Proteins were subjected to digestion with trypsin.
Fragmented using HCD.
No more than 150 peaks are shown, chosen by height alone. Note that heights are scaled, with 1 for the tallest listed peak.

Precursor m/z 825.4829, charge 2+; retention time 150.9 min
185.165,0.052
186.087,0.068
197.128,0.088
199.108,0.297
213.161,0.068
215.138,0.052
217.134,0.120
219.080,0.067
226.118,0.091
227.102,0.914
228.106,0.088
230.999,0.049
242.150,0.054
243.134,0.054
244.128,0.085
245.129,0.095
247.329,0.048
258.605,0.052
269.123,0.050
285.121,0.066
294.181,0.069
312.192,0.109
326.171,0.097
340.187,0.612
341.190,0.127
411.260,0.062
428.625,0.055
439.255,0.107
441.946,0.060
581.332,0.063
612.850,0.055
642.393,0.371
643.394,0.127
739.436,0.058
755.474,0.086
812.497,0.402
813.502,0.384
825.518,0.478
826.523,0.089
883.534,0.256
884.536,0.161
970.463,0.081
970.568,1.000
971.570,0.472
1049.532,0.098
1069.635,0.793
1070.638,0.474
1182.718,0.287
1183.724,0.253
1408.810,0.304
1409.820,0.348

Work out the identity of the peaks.
| m/z | ion |
|---|---|
| 642.393 | y6 |
| 755.474 | y7 |
| 812.497 | y8 |
| 883.534 | y9 |
| 970.568 | y10 |
| 1069.635 | y11 |
| 1182.718 | y12 |
| 1408.810 | y14 |
| 242.150 | b3 |
| 581.332 | b6 |
| 185.165 | internal IV-CO |
| 197.128 | internal VP |
| 199.108 | internal PT |
| 213.161 | internal IV |
| 215.138 | internal TI |
| 227.102 | internal PE |
| 243.134 | internal EI |
| 294.181 | internal LPT-H2O |
| 312.192 | internal LPT |
| 326.171 | internal VPE |
| 340.187 | internal PEI |
| 439.255 | internal VPEI |
| 228.106 | internal PE 13C |
| 341.190 | internal PEI 13C |
| 643.394 | y6 13C |
| 813.502 | y8 13C |
| 884.536 | y9 13C |
| 971.570 | y10 13C |
| 1070.638 | y11 13C |
| 1183.724 | y12 13C |
| 1409.820 | y14 13C |

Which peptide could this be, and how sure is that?
AAVPEIVSAGLPTIGVR (99%)

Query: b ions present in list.
b3 and b6.

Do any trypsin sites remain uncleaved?
No.

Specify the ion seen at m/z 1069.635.
You are looking at y11 at m/z 1069.635, which corresponds to the last 11 residues (VSAGLPTIGVR), charge 1+.

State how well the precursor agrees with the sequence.
Theory gives m/z 825.4829; the error is then 0.0 ppm.